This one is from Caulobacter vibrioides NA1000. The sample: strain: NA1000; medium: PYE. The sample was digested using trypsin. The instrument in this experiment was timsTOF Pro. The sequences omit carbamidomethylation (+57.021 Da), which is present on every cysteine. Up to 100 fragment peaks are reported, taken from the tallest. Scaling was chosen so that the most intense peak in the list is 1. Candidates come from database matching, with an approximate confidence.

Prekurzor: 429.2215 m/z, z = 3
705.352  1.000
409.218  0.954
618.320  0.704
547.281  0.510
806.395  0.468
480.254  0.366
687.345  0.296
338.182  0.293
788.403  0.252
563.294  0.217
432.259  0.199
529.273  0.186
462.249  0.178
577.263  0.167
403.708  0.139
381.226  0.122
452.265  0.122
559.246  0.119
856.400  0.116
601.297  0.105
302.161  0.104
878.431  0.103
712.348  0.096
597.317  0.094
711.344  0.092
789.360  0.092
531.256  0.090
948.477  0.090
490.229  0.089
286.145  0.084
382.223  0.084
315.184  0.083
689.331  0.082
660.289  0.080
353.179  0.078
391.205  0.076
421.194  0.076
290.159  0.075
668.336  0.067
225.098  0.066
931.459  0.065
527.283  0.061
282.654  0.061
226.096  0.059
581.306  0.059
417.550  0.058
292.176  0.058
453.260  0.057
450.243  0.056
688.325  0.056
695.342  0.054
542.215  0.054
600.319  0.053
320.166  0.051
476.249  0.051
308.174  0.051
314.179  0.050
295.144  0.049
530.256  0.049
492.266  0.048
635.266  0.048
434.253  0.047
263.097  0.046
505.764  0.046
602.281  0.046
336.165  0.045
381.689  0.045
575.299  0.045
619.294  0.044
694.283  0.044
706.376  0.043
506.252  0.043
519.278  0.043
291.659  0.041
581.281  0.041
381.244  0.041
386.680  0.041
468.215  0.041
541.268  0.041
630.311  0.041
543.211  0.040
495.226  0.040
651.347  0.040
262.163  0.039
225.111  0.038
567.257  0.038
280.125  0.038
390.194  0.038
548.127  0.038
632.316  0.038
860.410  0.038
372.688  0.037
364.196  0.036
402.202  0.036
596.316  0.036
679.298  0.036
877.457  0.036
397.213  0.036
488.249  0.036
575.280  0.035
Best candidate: HSLAATSADREK, 99%
Elemental formula: C52H88N18O20; Calculated mass: 1284.6422 Da; Explained intensity: 64%; Backbone bonds with an ion: 9 of 11; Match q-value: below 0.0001; Taxon: Caulobacter vibrioides; Observed mass: 1284.643 Da
Matched peaks: b2 = 225.098 | b3-H2O = 320.166 | b3 = 338.182 | y6++ = 353.179 | a4 = 381.226 | b4-H2O = 391.205 | y7++ = 403.708 | b4 = 409.218 | y3 = 432.259 | a5 = 452.265 | b5-H2O = 462.249 | b5 = 480.254 | b10++ = 505.764 | y4-H2O = 529.273 | y4-NH3 = 530.256 | y4 = 547.281 | b6-H2O = 563.294 | b6 = 581.306 | y5-H2O = 600.319 | y5-NH3 = 601.297 | y5 = 618.320 | b7 = 668.336 | y6-H2O = 687.345 | y6-NH3 = 688.325 | y6 = 705.352 | y7-H2O = 788.403 | y7-NH3 = 789.360 | y7 = 806.395 | y8-NH3 = 860.410 | y9-NH3 = 931.459 | y9 = 948.477